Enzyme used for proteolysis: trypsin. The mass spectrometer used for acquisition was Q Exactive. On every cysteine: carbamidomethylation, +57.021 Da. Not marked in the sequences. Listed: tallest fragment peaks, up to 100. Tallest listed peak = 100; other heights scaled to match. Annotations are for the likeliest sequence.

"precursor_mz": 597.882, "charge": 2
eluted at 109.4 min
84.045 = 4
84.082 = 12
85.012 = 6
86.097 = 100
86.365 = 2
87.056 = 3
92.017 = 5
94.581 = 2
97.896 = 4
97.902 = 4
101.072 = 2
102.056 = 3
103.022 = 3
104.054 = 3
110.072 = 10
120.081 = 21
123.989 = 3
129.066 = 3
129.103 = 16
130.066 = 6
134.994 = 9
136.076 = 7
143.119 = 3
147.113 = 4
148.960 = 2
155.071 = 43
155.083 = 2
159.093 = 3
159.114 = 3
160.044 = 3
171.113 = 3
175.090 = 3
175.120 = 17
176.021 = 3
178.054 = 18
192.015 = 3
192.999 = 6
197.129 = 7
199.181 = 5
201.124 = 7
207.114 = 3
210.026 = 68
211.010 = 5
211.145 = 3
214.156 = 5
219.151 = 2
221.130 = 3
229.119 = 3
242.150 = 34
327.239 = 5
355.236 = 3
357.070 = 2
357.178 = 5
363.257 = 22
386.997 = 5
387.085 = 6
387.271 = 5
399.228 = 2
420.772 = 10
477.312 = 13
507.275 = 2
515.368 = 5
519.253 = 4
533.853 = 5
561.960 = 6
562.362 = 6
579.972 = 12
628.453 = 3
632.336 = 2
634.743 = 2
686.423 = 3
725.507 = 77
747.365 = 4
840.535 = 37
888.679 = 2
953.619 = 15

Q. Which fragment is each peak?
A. y1 +R (175.12), y3 +VI (387.27), y4 +K (515.37), y5 +L (628.45), y6 +P (725.51), y6 2+ (363.26), y7 +D (840.54), y7 2+ (420.77), y8 +I (953.62), y8 2+ (477.31), y9 2+ +I (533.85), y10 2+ +G (562.36), b2 +AG (129.07), b3 +I (242.15), b4 +I (355.24), a2 (101.07), a3 (214.16), a4 (327.24), internal GI-CO (143.12), internal GI (171.11), internal ID-CO (201.12), internal PL (211.15), internal ID (229.12), internal GIID (399.23), imm K-NH3 (84.08), imm L/I (86.10)

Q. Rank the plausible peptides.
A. AGIIDPLKVIR (0.99)

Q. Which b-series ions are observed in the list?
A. b2, b3 and b4.

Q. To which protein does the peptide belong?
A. Chaperonin CPN60, mitochondrial (CPN60, P29197), residues 522 to 532 (shared; other genes: 5).